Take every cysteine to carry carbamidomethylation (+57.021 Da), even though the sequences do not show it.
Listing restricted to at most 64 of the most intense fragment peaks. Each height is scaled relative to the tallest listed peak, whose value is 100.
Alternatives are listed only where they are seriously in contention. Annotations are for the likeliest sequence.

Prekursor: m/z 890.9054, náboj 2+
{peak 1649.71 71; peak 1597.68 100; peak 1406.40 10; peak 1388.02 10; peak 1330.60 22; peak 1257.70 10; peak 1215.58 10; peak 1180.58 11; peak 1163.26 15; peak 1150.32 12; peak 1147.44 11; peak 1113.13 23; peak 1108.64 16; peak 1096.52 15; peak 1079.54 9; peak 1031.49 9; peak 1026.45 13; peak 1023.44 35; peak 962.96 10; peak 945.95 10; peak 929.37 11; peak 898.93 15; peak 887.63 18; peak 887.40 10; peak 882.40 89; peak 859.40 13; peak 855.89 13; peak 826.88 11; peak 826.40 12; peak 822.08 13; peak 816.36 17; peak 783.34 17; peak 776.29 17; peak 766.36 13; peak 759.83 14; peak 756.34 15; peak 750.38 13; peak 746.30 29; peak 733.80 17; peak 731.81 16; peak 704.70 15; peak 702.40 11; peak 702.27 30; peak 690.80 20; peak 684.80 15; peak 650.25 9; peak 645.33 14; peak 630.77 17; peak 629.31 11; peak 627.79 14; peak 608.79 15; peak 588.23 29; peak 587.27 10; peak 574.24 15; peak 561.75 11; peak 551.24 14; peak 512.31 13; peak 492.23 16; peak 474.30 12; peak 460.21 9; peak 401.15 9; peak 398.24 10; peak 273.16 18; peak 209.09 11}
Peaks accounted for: none made
Interpretation: unknown

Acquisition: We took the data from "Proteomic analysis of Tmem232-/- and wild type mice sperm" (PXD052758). The sample is from Mus musculus. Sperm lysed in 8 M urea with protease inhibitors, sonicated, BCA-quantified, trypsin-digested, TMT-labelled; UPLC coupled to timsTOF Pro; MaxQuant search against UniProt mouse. Sample conditions: material: sperm from caudal epididymis; time: 8 weeks old; multiplexed genotypes: Tmem232 knockout and wild type. Digestion was done with trypsin. Instrument | timsTOF Pro. Where isotope peaks gave a fragment's charge, it was converted to its singly charged m/z.